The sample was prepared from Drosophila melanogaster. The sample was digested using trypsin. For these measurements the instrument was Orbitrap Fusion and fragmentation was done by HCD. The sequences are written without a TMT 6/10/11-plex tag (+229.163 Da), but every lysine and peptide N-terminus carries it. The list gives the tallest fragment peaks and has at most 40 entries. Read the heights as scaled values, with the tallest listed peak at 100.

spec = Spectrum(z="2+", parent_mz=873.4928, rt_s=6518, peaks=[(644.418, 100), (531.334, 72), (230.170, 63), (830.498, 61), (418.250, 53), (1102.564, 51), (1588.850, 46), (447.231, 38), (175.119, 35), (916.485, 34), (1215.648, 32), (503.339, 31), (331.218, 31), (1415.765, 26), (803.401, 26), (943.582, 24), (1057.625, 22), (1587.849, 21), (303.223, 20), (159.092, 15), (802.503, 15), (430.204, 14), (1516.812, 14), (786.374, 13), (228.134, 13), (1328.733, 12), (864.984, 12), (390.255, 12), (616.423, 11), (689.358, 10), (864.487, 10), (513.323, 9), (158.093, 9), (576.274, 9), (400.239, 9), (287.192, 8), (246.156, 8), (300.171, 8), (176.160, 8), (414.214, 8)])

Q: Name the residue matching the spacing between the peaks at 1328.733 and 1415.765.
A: With a residue mass of 87.032, serine (S) matches the gap of 87.032.

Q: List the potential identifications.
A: TSLLWINLENSAR
Assignment confidence: 99%

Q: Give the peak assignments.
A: 644.418 = b4 | 531.334 = b3 | 230.170 = intact tag | 830.498 = b5 | 418.250 = b2 | 1102.564 = y9 | 447.231 = y4 | 175.119 = y1 | 916.485 = y8 | 1215.648 = y10 | 503.339 = a3 | 331.218 = b1 | 1415.765 = y12 | 803.401 = y7 | 943.582 = b6 | 1057.625 = b7 | 303.223 = a1 | 159.092 = immonium W | 802.503 = a5 | 430.204 = y4-NH3 | 786.374 = y7-NH3 | 228.134 = internal IN | 1328.733 = y11 | 864.984 = p-NH3^2 | 390.255 = a2 | 616.423 = a4 | 689.358 = y6 | 864.487 = p-H2O^2 | 513.323 = b3-H2O | 158.093 = y1-NH3 | 576.274 = y5 | 400.239 = b2-H2O | 246.156 = y2 | 300.171 = internal LW | 414.214 = internal WIN